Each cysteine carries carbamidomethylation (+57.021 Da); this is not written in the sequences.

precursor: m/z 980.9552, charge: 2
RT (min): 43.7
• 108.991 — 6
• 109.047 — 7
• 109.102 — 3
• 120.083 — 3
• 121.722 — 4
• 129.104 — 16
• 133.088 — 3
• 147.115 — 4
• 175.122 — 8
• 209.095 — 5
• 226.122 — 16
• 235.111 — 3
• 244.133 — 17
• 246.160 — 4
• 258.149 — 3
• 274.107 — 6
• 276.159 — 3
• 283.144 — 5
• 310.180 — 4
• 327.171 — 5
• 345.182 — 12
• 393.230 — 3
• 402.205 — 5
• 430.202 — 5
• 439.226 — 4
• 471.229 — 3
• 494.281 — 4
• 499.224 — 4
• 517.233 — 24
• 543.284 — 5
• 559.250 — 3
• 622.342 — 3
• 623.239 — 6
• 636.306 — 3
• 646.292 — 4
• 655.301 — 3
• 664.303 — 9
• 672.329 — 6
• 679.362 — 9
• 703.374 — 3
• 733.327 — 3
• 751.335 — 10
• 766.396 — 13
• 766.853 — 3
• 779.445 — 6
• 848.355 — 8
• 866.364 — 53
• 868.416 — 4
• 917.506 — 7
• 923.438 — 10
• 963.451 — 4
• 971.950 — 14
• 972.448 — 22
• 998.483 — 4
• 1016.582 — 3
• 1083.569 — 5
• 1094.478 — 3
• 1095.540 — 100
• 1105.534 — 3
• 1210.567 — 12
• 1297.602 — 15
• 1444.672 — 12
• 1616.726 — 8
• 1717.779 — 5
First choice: DKTGDFSDPMTSGGATFAR
Chance of being right: 0.99
Modifications: none; Formula: C82H125N23O31S; Monoisotopic mass: 1959.8633 Da; Mass error: +16.6 ppm; Neutral mass: 1959.896 Da
Interpreted peaks:
- y1, 175.12
- y2, 246.16
- y3, 393.23
- y4, 494.28
- y6, 622.34
- y7, 679.36
- y8, 766.40
- y10, 998.48
- y11, 1095.54
- y12, 1210.57
- y13, 1297.60
- y14, 1444.67
- y16, 1616.73
- y17, 1717.78
- y18^2, 923.44
- b2, 244.13
- b3, 345.18
- b4, 402.21
- b5, 517.23
- b6, 664.30
- b7, 751.34
- b8, 866.36
- b2-H2O, 226.12
- b3-H2O, 327.17
- b5-H2O, 499.22
- b6-H2O, 646.29
- b7-H2O, 733.33
- b8-H2O, 848.36
- a6, 636.31
- parent-H2O^2, 971.95
- parent-NH3^2, 972.45
- FS internal, 235.11
- TGD internal, 274.11
- immonium F, 120.08

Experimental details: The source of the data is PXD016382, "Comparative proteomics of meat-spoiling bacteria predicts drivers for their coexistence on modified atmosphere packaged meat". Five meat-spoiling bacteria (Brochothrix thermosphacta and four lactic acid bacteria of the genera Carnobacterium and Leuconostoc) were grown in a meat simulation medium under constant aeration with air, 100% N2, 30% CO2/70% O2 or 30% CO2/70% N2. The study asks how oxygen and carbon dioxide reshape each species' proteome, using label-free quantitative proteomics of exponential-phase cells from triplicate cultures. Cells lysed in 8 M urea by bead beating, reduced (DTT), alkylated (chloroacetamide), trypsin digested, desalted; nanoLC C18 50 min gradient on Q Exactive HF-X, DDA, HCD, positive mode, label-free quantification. Sample conditions: material: bacterial cells; medium: meat simulation medium; time: exponential growth phase. Digested with trypsin. Mass spectrometer Q Exactive HF-X, fragmentation HCD.